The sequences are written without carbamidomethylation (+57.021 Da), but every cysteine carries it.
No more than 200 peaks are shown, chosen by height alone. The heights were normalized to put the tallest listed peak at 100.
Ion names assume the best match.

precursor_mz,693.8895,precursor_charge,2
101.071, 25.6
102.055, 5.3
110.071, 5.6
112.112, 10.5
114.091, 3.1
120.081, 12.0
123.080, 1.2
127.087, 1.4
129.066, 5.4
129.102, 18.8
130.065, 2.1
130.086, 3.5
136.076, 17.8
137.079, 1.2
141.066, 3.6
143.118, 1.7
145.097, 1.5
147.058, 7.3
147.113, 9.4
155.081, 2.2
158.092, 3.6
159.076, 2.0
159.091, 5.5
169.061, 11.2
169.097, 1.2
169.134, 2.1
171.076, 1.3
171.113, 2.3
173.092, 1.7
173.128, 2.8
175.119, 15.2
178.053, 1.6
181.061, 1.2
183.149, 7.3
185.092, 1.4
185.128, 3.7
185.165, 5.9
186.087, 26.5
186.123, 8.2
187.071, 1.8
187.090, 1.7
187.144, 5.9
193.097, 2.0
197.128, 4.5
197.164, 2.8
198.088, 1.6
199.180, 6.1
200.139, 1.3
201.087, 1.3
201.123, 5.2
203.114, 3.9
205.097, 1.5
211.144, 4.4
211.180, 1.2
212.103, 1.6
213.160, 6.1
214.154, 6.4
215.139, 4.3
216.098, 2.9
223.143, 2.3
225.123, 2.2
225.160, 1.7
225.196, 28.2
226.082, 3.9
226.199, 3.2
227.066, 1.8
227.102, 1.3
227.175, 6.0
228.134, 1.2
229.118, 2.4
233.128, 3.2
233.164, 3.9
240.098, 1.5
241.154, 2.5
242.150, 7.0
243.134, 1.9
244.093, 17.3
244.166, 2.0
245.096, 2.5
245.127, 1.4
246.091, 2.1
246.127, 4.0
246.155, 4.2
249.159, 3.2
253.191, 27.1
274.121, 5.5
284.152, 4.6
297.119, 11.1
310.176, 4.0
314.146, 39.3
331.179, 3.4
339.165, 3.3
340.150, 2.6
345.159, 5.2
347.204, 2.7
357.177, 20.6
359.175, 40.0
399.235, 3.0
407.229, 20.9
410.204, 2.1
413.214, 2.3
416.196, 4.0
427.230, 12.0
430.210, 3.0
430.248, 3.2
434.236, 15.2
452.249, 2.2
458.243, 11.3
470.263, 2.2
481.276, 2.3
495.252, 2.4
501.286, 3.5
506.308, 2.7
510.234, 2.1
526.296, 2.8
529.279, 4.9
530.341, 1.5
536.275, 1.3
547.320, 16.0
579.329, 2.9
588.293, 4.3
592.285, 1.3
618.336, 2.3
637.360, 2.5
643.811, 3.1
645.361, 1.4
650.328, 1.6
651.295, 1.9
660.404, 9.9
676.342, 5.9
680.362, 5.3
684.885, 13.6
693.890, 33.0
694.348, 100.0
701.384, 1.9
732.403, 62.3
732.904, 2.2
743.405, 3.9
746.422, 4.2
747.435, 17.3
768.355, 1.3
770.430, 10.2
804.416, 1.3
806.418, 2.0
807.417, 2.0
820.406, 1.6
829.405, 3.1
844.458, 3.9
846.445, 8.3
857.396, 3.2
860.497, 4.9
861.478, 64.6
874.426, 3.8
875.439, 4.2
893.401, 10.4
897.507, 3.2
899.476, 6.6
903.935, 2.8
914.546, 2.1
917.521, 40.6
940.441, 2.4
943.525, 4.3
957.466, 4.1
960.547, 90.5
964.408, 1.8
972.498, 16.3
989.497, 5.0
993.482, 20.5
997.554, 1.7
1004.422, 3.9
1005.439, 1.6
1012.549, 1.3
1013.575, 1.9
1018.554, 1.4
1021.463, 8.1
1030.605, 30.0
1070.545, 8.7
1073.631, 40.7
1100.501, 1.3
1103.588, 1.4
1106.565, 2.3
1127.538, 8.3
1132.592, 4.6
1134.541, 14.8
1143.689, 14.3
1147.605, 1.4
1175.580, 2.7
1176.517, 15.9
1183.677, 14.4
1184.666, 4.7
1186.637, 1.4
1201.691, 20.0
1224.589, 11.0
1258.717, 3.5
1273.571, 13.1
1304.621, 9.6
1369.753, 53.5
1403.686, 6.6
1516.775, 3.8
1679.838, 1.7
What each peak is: imm(Q) at 101.071, a2 at 158.092, b2-NH3 at 169.061, y1 at 175.119, b2 at 186.087, b2 13C at 187.090, y2 at 246.155, b3-NH3 at 297.119, b3 at 314.146, y3 at 347.204, a4 at 399.235, b4-NH3 at 410.204, b4 at 427.230, y4 at 434.236, b5 at 526.296, y5 at 547.320, y6 at 660.404, prec-H2O++ at 684.885, prec++ at 693.890, y7 at 747.435, y8-NH3 at 844.458, y8 at 861.478, y9-NH3 at 943.525, y9 at 960.547, y10 at 1073.631, y11-H2O at 1183.677, y11-NH3 at 1184.666, y11 at 1201.691
ID: GQQIVNSIISTAR (99%)
Chemical formula: C58H103N19O20
Mass error: +1.3 ppm
Bonds covered: 11 of 12
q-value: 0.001
Neutral mass: 1385.764 Da
Order not fixed by the main ion series: G1-Q2

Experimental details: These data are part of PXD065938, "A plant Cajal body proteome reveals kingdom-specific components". The origin of the sample is Nicotiana benthamiana. The sample: material: leaf nuclear fractions and isolated Cajal bodies; extract: fluorescence-activated sorted nuclei and particles, crosslink reversed; method: label-free, Orbitrap Exploris 480, top20 HCD; pooled peak list. Digestion enzyme: trypsin. The peak lists were processed by MaxQuant, which moves fragments of known charge to their 1+ m/z.